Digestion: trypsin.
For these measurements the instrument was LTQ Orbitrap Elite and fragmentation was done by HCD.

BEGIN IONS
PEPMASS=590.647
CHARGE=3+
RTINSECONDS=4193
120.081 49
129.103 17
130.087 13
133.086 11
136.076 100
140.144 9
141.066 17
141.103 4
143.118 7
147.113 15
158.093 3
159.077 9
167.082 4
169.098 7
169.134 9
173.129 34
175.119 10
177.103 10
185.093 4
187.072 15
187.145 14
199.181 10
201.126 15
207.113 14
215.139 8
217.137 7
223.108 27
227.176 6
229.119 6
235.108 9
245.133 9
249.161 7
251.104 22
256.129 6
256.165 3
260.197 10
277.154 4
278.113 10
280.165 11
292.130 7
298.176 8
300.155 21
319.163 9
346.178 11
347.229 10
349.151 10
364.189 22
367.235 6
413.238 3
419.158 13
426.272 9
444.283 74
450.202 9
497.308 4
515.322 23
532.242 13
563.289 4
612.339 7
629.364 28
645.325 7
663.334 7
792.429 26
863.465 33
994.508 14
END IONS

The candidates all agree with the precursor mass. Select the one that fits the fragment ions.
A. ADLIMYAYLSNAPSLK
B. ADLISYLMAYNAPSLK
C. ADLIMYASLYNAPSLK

Choice B (ADLISYLMAYNAPSLK). Count the b and y ions that match: 10 for A, 13 for B and 10 for C.

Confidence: near certain
Fragment annotation:
  129.10 y1-H2O+
  130.09 y1-NH3+
  136.08 imm(Y)
  141.10 AP-CO internal
  147.11 y1+
  159.08 a2+
  167.08 PS-H2O internal
  169.10 AP internal
  173.13 IS-CO internal
  185.09 PS internal
  187.07 b2+
  199.18 LI-CO internal
  201.13 IS internal
  207.11 AY-CO internal
  217.14 LM-CO internal
  223.11 SY-CO internal
  227.18 LI internal
  229.12 DL internal
  235.11 AY internal
  245.13 LM internal
  249.16 y5-H2O++
  251.10 SY internal
  256.13 APS internal
  260.20 y2+
  277.15 YL internal
  278.11 YN internal
  280.17 PSL-H2O internal
  298.18 PSL internal
  300.16 b3+
  346.18 ISY-H2O internal
  347.23 y3+
  349.15 AYN internal
  364.19 ISY internal
  413.24 b4+
  426.27 y4-H2O+
  444.28 y4+
  497.31 y5-H2O+
  515.32 y5+
  612.34 y6-NH3+
  629.36 y6+
  645.33 b6-H2O+
  663.33 b6+
  792.43 y7+
  863.47 y8+
  994.51 y9+